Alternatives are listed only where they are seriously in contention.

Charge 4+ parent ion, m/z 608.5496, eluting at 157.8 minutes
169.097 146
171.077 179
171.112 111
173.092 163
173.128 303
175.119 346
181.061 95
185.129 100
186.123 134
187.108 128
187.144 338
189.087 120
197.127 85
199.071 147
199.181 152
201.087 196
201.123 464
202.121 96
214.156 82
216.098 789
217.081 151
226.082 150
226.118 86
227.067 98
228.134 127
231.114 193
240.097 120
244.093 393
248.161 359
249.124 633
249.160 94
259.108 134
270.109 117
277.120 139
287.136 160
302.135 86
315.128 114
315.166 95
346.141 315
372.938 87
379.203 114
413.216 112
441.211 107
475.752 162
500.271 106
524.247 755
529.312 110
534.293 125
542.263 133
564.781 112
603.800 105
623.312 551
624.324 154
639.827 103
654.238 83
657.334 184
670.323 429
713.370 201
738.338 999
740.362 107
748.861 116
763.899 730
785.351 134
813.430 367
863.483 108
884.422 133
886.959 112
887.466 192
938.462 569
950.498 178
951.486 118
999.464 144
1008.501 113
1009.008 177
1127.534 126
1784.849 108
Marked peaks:
m/z 248.161: y2+ +TK
m/z 379.203: y3+ +M
m/z 542.263: y4+ +Y
m/z 670.323: y6+ +GA
m/z 785.351: y7+ +D
m/z 884.422: y8+ +V
m/z 999.464: y9+ +D
m/z 1127.534: y10+ +K
m/z 713.370: y12++ +IK(cam)
m/z 763.899: y13++ +T
m/z 813.430: y14++ +V
m/z 886.959: y15++ +F
m/z 951.486: y16++ +E
m/z 1008.501: y17++ +N
m/z 216.098: b2+ +TN
m/z 287.136: b3+ +A
m/z 524.247: y4-H2O+
m/z 199.071: b2-NH3+
m/z 270.109: b3-NH3+
m/z 244.093: int DGA
m/z 315.128: int NAE
m/z 887.466: y15++ 13C
m/z 1009.008: y17++ 13C
Proposed peptides:
#1 TNAENEFVTIK(cam)KDVDGAYMTK - 65%
#2 TNAENEFVTIKK(cam)DVDGAYMTK - 5%
Same sequence; the site is what is uncertain.
Observed mass: 2430.169 Da

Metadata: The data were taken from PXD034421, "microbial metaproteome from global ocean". Organism: Escherichia coli. Sample conditions: material: seawater plankton. enzyme=trypsin. Instrument for these spectra: Q Exactive.